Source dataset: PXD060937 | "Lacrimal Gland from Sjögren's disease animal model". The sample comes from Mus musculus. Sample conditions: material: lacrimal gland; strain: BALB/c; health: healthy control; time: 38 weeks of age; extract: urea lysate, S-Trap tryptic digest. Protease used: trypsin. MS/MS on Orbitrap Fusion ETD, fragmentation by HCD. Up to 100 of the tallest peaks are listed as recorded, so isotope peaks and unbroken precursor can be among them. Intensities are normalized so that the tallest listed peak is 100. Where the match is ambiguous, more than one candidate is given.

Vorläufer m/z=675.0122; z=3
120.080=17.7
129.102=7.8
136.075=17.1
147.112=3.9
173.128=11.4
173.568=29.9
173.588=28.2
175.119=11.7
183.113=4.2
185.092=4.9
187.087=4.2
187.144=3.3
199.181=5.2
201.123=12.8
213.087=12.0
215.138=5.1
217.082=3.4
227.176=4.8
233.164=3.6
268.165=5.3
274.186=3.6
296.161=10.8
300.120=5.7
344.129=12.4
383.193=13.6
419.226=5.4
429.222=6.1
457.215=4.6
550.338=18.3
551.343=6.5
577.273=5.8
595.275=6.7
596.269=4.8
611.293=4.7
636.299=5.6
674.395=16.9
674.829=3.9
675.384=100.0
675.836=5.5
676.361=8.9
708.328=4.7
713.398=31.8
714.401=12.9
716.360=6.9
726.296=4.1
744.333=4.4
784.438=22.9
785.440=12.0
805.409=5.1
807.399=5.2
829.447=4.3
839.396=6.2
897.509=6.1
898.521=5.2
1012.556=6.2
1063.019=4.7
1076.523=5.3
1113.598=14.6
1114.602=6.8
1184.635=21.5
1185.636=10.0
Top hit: (pyro)-QALSPDMLATDLAYYLVR [very strong]
Modifications: cyclisation to pyroglutamate on the N-terminus
Monoisotopic mass: 2022.0132 Da
Share of listed intensity explained: 50%
Cleavages seen: 12 of 17
Protein match: Argininosuccinate lyase (Asl, Q91YI0)
Taxon: Mus musculus
Measured neutral mass: 2022.015 Da
Order not fixed by the main ion series: Q1-L3, P5-D6, M7-L8, Y15-L16
Peak assignments: 175.12 [y1]; 274.19 [y2]; 550.34 [y4]; 713.40 [y5]; 784.44 [y6]; 897.51 [y7]; 1012.56 [y8]; 1113.60 [y9]; 1184.64 [y10]; 296.16 [b3]; 383.19 [b4]; 595.28 [b6]; 839.40 [b8]; 577.27 [b6-H2O]; 268.17 [a3]; 173.13 [internal LS-CO]; 183.11 [internal LS-H2O]; 185.09 [internal SP]; 201.12 [internal LS]; 213.09 [internal PD]; 217.08 [internal TD]; 300.12 [internal SPD]; 344.13 [internal PDM]; 457.22 [internal PDML]; 136.08 [Imm-Y]; 551.34 [y4 M+1]; 714.40 [y5 M+1]; 785.44 [y6 M+1]; 1114.60 [y9 M+1]; 1185.64 [y10 M+1]